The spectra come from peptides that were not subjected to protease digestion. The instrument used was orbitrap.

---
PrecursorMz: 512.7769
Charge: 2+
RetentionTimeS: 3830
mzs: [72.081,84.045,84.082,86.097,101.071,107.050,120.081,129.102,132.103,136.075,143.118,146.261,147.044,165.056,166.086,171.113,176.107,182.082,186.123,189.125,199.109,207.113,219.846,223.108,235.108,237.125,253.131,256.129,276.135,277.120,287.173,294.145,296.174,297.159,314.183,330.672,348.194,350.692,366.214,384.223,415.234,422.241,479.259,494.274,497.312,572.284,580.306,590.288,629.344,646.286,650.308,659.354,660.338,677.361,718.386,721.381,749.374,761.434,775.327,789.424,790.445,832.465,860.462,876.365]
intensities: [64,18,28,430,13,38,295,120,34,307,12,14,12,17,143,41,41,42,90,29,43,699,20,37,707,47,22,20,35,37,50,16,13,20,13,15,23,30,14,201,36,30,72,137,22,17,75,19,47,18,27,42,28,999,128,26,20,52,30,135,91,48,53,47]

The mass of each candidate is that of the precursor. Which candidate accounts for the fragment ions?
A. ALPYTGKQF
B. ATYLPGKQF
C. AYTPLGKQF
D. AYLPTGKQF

Answer D: AYLPTGKQF.

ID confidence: 99%
Explained peaks: 84.05 -> imm. Q-NH3, 84.08 -> imm. K-NH3, 86.10 -> imm. L/I, 101.07 -> imm. Q, 120.08 -> imm. F, 136.08 -> imm. Y, 166.09 -> y1, 171.11 -> internal PT-CO, 186.12 -> internal GK, 199.11 -> internal PT, 207.11 -> a2, 235.11 -> b2, 256.13 -> internal PTG, 276.14 -> y2-H2O, 277.12 -> y2-NH3, 287.17 -> internal TGK, 294.15 -> y2, 314.18 -> internal GKQ, 330.67 -> y6-NH3++, 348.19 -> b3, 366.21 -> b7++, 384.22 -> internal PTGK, 422.24 -> y3, 479.26 -> y4, 580.31 -> y5, 659.35 -> y6-H2O, 660.34 -> y6-NH3, 677.36 -> y6, 790.45 -> y7